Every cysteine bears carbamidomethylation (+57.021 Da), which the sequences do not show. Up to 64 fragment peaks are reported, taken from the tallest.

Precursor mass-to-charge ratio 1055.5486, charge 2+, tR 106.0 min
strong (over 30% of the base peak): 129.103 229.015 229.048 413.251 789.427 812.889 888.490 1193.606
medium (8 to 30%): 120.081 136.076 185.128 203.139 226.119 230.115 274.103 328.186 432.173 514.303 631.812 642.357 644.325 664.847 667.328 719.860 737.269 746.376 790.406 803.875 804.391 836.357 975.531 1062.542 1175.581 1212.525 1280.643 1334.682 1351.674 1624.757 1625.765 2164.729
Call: KNAVTQFVSSMSASADVLALA
Match confidence: near certain, 99%
Observed mass: 2109.083 Da
Order not fixed by the main ion series: K1-V4, A15-D16, V17-A19, L20-A21
Matched peaks:
ion	m/z
Imm-F	120.081
y2-H2O	185.128
y2	203.139
b2-NH3	226.119
int(TQ)	230.115
int(SAD)	274.103
int(DVL)	328.186
b4	413.251
b5	514.303
b12-H2O²⁺	631.812
b6	642.357
b13-H2O²⁺	667.328
b14²⁺	719.860
b15-H2O²⁺	746.376
b7	789.427
b16-H2O²⁺	803.875
b16²⁺	812.889
b8	888.490
b9	975.531
b10	1062.542
b11-H2O	1175.581
b11	1193.606
b12	1280.643
b13	1351.674
b16	1624.757
b16 isotope	1625.765

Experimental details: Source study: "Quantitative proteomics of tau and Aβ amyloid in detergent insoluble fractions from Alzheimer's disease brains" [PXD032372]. Origin (species): Homo sapiens. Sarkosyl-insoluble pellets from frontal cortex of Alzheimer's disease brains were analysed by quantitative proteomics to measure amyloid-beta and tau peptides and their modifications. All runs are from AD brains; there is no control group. Conditions of this sample: material: frontal cortex; clinical group: Alzheimer's disease. The peptides come from proteins digested with Lys-N. The peptide ions were fragmented by HCD; the mass spectrometer was Orbitrap Eclipse.